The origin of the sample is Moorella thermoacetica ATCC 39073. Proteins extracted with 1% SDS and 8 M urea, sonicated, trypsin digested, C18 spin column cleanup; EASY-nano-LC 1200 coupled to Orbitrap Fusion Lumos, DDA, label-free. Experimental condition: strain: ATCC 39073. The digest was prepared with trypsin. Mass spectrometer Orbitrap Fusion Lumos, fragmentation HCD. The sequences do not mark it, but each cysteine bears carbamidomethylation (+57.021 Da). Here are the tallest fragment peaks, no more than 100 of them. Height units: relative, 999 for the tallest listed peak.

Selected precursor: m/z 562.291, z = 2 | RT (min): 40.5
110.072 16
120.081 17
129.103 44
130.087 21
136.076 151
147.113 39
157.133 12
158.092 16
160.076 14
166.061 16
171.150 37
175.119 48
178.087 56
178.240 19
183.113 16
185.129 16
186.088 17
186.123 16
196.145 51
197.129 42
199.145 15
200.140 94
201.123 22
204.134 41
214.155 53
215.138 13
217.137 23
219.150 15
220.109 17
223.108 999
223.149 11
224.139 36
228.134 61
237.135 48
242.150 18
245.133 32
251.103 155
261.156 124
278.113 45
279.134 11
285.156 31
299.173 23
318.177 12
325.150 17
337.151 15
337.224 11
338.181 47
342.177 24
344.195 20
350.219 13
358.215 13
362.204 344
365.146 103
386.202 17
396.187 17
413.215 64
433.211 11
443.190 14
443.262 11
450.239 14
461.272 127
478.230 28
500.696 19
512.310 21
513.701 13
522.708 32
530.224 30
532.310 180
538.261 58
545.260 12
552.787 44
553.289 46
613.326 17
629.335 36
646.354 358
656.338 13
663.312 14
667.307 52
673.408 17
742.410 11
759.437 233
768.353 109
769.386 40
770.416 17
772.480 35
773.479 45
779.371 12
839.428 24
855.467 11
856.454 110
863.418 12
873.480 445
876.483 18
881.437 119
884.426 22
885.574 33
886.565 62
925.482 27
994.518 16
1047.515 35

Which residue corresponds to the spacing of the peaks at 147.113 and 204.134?
Observed 57.021, residue mass 57.021, matched to glycine (G).

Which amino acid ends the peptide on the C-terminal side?
Lysine (K).

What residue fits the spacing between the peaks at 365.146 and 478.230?
It works out to 113.084, which fits leucine or isoleucine (L/I) (residue mass 113.084).

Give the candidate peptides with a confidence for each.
{"SYNLNAVTGGK": "99%"}

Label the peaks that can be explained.
223.11 a_2+, 873.48 y_9+, 646.35 y_7+, 362.20 y_4+, 759.44 y_8+, 532.31 y_6+, 251.10 b_2+, 136.08 imm(Y), 461.27 y_5+, 261.16 y_3+, 856.45 y_9-NH3+, 365.15 b_3+, 200.14 int NL-CO, 413.22 int NLNA, 228.13 int NL, 553.29 parent-H2O++, 278.11 int YN, 129.10 y_1-H2O+, 204.13 y_2+, 147.11 y_1+, 285.16 int NAV, 478.23 b_4+, 342.18 int NLN, 299.17 int LNA, 201.12 int VT, 130.09 y_1-NH3+, 344.20 y_4-H2O+, 386.20 int NAVT, 186.09 int NA, 158.09 int NA-CO, 183.11 int VT-H2O, 186.12 y_2-H2O+, 337.15 a_3+, 663.31 b_6+, 450.24 a_4+, 443.26 y_5-H2O+, 742.41 y_8-NH3+, 855.47 y_9-H2O+
Likely co-fragmented peptide: QLLTEAEYR, 2+, precursor 561.79. Ions: 175.12 y_1+, 242.15 b_2+, 338.18 y_2+, 538.26 y_4+, 667.31 y_5+, 768.35 y_6+, 881.44 y_7+, 994.52 y_8+